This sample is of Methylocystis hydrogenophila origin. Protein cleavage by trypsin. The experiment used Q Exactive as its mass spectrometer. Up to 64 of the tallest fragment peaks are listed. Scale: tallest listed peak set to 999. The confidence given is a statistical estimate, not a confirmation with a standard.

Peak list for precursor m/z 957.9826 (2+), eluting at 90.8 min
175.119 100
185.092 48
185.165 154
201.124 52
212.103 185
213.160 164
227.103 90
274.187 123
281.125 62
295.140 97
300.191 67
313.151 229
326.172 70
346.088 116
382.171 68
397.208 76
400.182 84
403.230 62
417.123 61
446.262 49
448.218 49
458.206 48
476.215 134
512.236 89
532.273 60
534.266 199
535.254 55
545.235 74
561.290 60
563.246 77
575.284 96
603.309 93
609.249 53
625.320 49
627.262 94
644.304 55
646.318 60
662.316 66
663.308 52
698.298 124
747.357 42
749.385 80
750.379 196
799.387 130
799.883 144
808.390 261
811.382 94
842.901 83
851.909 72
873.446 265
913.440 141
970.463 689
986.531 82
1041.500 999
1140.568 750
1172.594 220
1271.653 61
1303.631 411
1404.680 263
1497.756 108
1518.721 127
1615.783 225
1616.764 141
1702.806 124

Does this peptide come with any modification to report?
No, there is none to report.

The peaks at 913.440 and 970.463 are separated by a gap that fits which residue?
Gap of 57.023 observed, consistent with residue mass 57.021 for glycine (G).

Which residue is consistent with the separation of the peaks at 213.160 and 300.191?
Peak-to-peak difference 87.031; matches serine (S), residue mass 87.032.

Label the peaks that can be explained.
175.12 → y1 +R
274.19 → y2 +V
403.23 → y3 +E
532.27 → y4 +E
603.31 → y5 +A
750.38 → y6 +F
913.44 → y7 +Y
970.46 → y8 +G
1041.50 → y9 +A
1140.57 → y10 +V
1303.63 → y11 +Y
1404.68 → y12 +T
1518.72 → y13 +N
1615.78 → y14 +P
808.39 → y14++
1702.81 → y15 +S
851.91 → y15++
213.16 → b2 +VL
300.19 → b3 +S
799.39 → y14-H2O++
799.88 → y14-NH3++
842.90 → y15-H2O++
185.17 → a2
185.09 → internal SP
201.12 → internal LS
212.10 → internal PN
295.14 → internal PNT-H2O
313.15 → internal PNT
400.18 → internal SPNT
476.22 → internal PNTY
575.28 → internal PNTYV
646.32 → internal PNTYVA

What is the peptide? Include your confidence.
VLSPNTYVAGYFAEEVR (almost certain, 99%)